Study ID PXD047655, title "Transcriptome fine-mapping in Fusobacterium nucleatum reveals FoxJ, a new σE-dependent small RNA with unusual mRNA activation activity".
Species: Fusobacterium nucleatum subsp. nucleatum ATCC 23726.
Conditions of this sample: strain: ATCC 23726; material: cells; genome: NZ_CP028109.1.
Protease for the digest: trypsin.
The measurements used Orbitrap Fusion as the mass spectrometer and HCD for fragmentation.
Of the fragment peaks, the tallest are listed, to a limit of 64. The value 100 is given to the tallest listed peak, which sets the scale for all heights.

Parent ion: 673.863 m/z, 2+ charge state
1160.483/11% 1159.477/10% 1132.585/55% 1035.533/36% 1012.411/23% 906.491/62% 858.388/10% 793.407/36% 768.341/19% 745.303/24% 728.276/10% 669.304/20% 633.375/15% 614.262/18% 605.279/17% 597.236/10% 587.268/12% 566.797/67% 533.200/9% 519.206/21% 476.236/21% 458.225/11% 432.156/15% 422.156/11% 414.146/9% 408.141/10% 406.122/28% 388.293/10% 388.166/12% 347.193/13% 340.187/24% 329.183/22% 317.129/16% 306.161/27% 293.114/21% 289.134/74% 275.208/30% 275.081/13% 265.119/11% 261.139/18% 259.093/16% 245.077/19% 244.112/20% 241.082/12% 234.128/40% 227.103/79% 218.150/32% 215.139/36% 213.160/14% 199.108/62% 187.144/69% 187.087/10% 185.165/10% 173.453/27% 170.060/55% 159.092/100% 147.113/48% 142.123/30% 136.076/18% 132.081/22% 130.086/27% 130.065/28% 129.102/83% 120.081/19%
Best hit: ITPELC[Carbamidomethyl]NMLKK (near certain)
Monoisotopic mass: 1345.7098 Da
Share of listed intensity explained: 40%
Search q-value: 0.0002
Protein match: L-lysine 2,3-aminomutase (kamA, Q8RHX4)
Location: 213-223
Stretches of unproven order: I1-T2, N7-M8
Annotation:
y1: 147.113
y2: 275.208
y3: 388.293
y5: 633.375
y6: 793.407
y7: 906.491
y8: 1035.533
y9: 1132.585
y9^2: 566.797
b2: 215.139
y1-18: 129.102
y1-17: 130.086
a2: 187.144
PEL internal: 340.187
LC[Carbamidomethyl]N internal: 388.166
C[Carbamidomethyl]NM internal: 406.122
LC[Carbamidomethyl]NM internal: 519.206
PELC[Carbamidomethyl]N internal: 614.262
PELC[Carbamidomethyl]NM internal: 745.303
Probably co-isolated: WFDEYEEEAK, charge 2, m/z 673.28; its peaks: y2 218.150, y3 347.193, y4 476.236, y5 605.279, y6 768.341, y8 1012.411, y9 1159.477